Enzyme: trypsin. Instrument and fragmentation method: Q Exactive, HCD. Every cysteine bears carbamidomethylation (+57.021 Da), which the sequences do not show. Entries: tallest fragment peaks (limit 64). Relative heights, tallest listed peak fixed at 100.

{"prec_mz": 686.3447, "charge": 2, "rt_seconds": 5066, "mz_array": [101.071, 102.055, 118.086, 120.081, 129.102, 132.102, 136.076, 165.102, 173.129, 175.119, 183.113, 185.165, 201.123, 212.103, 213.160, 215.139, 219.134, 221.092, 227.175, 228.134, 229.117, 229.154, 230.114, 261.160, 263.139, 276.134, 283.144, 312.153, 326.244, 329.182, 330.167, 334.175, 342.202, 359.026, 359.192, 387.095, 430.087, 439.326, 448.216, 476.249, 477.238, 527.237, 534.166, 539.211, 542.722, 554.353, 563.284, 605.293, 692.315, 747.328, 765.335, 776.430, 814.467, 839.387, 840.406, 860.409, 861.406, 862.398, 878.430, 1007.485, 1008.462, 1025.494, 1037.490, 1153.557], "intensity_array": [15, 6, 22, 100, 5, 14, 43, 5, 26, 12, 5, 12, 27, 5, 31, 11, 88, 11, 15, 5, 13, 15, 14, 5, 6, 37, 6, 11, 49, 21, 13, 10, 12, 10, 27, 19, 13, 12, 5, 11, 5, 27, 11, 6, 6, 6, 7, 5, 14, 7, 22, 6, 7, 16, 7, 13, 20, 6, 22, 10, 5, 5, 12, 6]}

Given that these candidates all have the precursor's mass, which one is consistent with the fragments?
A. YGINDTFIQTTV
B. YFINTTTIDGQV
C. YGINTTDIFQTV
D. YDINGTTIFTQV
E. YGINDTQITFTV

YGINTTDIFQTV, choice C. Matches (b and y ions) = 6 for A, 1 for B, 9 for C, 4 for D and 6 for E.

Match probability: 99%
Peak labels: Imm-Q = 101.071; y(1) = 118.086; Imm-F = 120.081; Imm-Y = 136.076; y(2)-H2O = 201.123; internal-QT-H2O = 212.103; y(2) = 219.134; b(2) = 221.092; internal-IN = 228.134; internal-DI = 229.117; internal-QT = 230.114; internal-IF = 261.160; internal-FQ = 276.134; y(3)-H2O = 329.182; y(3)-NH3 = 330.167; b(3) = 334.175; b(4) = 448.216; y(4)-H2O = 476.249; y(4)-NH3 = 477.238; b(7)-H2O = 747.328; b(7) = 765.335; b(8)-H2O = 860.409; b(8)-NH3 = 861.406; b(8) = 878.430; b(9)-H2O = 1007.485; b(9)-NH3 = 1008.462; b(9) = 1025.494; b(10) = 1153.557